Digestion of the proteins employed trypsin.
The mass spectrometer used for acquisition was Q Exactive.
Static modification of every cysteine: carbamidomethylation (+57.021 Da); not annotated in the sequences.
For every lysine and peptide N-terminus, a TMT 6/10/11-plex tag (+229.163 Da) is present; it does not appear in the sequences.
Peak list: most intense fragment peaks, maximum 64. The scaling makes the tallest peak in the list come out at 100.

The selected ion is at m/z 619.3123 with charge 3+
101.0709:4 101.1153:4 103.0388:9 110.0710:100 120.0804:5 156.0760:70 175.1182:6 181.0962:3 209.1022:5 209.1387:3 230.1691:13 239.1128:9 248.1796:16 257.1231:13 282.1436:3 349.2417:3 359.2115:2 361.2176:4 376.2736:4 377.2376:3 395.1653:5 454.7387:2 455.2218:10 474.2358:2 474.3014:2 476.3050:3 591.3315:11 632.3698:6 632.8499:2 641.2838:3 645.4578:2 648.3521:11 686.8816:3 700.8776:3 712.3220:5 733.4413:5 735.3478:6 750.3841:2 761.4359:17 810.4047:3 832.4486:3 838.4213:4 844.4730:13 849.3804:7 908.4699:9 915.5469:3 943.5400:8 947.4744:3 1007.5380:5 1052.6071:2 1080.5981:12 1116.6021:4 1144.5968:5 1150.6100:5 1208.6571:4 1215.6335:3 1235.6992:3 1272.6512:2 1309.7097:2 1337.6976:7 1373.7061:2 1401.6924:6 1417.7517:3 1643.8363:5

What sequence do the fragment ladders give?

In neutral form, the 3+ precursor at m/z 619.3123 has a mass of 1854.915 Da.

From a start of water plus a proton (19.018), the y ions read from the C-terminal end:
y1 156.0760: +137.0582 = H
y2 257.1231: +101.0471 = T
y4 455.2218: +198.0987 = a gap that could be P + T
y ion 641.2838: +186.0620 = a gap that could be W, or A + D, or E + G
y ion 712.3220: +71.0382 = A
y ion 849.3804: +137.0584 = H
Going from the last y ion to the whole peptide (MH+): 1006.54 = a gap, left open

From the N-terminus, the b series, with one proton (1.007) as its origin:
b1 377.2376: +376.2303 = F with the terminal +229.16
b2 476.3050: +99.0674 = V
b3 591.3315: +115.0265 = D
b4 648.3521: +57.0206 = G
b5 761.4359: +113.0838 = L/I
b6 908.4699: +147.0340 = M(+15.99)
b7 1007.5380: +99.0681 = V
b8 1144.5968: +137.0588 = H
b9 1215.6335: +71.0367 = A
b10 1272.6512: +57.0177 = G
b11 1401.6924: +129.0412 = E

These steps get as far as FVDGLM(ox)VHAGE<198.0987>TH, leaving the gaps open. Leu and Ile weigh the same, so both are written L.

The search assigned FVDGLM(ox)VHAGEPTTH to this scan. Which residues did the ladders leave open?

The gap of 198.0987 is PT, calculated 198.100.
Whole peptide: calculated 1854.914 Da, measured 1854.915.

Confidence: confident, 99%
Annotated peaks: 110.07 is imm. H, 120.08 is imm. F, 156.08 is y1, 209.10 is int(HA), 230.17 is whole tag, 239.11 is y2-H2O, 257.12 is y2, 349.24 is a1, 377.24 is b1, 395.17 is int(HAGE), 455.22 is y4, 476.31 is b2, 591.33 is b3, 641.28 is y6, 648.35 is b4, 712.32 is y7, 733.44 is a5, 761.44 is b5, 844.47 is b6-CH4SO, 849.38 is y8, 908.47 is b6, 943.54 is b7-CH4SO, 1007.54 is b7, 1080.60 is b8-CH4SO, 1116.60 is a8, 1144.60 is b8, 1208.66 is b10-CH4SO, 1215.63 is b9, 1272.65 is b10, 1337.70 is b11-CH4SO, 1373.71 is a11, 1401.69 is b11